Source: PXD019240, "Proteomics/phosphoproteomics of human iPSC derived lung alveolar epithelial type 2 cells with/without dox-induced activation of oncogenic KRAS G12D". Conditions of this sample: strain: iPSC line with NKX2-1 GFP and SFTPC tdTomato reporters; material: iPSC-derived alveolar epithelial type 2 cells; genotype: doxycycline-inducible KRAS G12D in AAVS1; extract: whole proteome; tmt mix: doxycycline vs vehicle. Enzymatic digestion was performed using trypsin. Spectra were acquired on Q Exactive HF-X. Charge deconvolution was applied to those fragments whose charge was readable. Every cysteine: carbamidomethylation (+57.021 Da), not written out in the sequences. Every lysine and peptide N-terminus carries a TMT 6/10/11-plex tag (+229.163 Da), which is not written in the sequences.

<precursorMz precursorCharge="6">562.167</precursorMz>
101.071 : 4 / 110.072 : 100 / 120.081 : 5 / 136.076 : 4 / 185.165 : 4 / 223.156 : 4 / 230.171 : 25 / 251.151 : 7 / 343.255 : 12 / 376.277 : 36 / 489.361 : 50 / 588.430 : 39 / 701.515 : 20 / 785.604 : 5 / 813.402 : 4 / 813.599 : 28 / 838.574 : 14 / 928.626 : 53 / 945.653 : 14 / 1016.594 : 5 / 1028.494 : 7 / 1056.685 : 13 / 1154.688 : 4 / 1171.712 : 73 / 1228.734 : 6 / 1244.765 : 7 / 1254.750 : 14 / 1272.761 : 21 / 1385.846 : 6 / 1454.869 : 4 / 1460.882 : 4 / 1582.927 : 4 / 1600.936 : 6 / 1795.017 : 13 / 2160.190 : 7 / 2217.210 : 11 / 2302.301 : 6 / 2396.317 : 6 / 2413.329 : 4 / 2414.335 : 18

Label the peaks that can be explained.
110.072  immonium H
1171.712  b(6)
928.626  b(4)
489.361  y(2)
588.430  y(3)
376.277  y(1)
813.599  b(3)
230.171  cleaved tag
1272.761  b(7)
701.515  y(4)
2414.335  b(18)-NH3
1254.750  b(7)-H2O
838.574  y(5)
1056.685  b(5)
1795.017  b(12)
343.255  b(1)
2217.210  b(16)
2160.190  b(15)
1244.765  a(7)
251.151  internal-IH
1600.936  b(10)
1385.846  b(8)
785.604  a(3)
223.156  internal-IH-CO
1454.869  b(9)-H2O
2413.329  b(18)-H2O
1460.882  y(11)
101.071  immonium Q
1582.927  b(10)-H2O
1154.688  b(6)-NH3

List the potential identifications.
ILKDQDTLSQHGIHDGLTVHLVIK
Conf.: 0.99
Competing matches: none in contention

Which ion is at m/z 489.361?
What appears at m/z 489.361 is y(2), namely the last 2 residues (IK), charge 1+.

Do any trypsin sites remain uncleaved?
The chain stayed uncut after K3, which makes 1.